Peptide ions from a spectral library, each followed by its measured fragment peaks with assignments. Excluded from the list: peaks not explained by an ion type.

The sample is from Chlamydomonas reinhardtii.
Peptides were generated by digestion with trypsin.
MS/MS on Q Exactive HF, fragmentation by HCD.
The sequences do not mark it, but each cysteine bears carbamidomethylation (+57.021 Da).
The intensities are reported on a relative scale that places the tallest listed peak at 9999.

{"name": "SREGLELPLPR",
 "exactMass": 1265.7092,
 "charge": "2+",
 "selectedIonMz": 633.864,
 "peakList": [[102.0554, 1608, "imm. E"], [112.0870, 4208, "imm. R-NH3"], [158.0920, 4037, "y1-NH3"], [175.1187, 9999, "y1"], [227.1158, 4706, "b2-NH3"], [244.1397, 1151, "b2"], [255.1451, 7512, "y2-NH3"], [272.1731, 3697, "y2"], [413.1797, 1380, "b4-NH3"], [482.3052, 1465, "y4"], [595.3916, 3092, "y5"], [672.3350, 3412, "b6"], [724.4321, 1504, "y6"], [785.4107, 3151, "b7"], [882.4704, 809, "b8"], [894.5374, 1958, "y8"], [967.5603, 3765, "a9"], [995.5511, 1352, "b9"], [1023.5720, 1582, "y9"]]}
Certainty: confident